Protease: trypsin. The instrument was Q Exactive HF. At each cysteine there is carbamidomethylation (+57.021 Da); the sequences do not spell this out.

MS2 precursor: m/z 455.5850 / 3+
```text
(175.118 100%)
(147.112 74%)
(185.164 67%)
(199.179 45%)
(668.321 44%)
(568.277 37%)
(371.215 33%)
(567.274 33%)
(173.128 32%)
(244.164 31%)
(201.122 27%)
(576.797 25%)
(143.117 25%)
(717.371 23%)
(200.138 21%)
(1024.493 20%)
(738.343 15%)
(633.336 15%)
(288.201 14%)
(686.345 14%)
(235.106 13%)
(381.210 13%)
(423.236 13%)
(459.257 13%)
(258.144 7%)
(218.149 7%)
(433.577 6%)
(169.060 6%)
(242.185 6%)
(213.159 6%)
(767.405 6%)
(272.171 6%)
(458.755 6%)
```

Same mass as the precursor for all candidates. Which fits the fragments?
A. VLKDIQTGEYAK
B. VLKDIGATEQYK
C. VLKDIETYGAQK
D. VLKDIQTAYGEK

A
Per candidate, the matched b and y ions number 9 for A, 7 for B, 5 for C and 7 for D.

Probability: 99%
Fragment matches: y1 = 147.112, a2 = 185.164, y2-H2O = 200.138, y2-NH3 = 201.122, b2 = 213.159, y2 = 218.149, int YA = 235.106, int LK = 242.185, y3 = 381.210, y5 = 567.274, y10-NH3^2+ = 568.277, y10^2+ = 576.797, y11^2+ = 633.336, y6 = 668.321, y9 = 1024.493